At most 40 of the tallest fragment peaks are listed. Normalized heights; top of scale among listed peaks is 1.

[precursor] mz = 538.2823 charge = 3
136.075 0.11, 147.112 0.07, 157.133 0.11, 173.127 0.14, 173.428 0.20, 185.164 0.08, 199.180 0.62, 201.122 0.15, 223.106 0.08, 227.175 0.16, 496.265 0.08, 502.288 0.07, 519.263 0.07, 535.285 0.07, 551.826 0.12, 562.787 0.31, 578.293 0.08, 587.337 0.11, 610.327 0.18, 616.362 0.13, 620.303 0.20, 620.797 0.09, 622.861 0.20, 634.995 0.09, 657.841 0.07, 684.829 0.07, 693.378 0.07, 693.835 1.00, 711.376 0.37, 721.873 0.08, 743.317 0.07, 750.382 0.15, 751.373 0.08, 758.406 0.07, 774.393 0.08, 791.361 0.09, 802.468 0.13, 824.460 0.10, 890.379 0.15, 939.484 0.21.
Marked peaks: y1 at 147.11 | y5 at 610.33 | y6 at 711.38 | y7 at 824.46 | y8 at 939.48 | y10(2+) at 562.79 | y11(2+) at 620.30 | y12(2+) at 693.84 | y13(2+) at 750.38 | b2 at 227.18 | y12-H2O(2+) at 684.83 | a2 at 199.18 | imm Y at 136.08
Potential peptides:
#1 IIFDGQDITGYSRK: confident
Modified residues: none
Chemical formula: C72H113N19O23
Monoisotopic mass: 1611.8257 Da
Precursor mass error: -0.4 ppm
Share of listed intensity explained: 56%
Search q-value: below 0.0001
Stretches of unproven order: G5-Q6, G10-R13

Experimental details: Study of urolithin metabolism by gut Enterocloster species. Cultures of E. asparagiformis, E. citroniae and E. pacaense were treated with urolithin M6 or DMSO vehicle, and untargeted proteomics was used to find proteins induced by the urolithin, leading to a 10-hydroxy urolithin dehydroxylase operon (uxd). Conditions of this sample: material: cell lysate; treatment: vehicle (DMSO); time: 4 h. Enzyme used for proteolysis: trypsin. Instrument of acquisition: Orbitrap Fusion.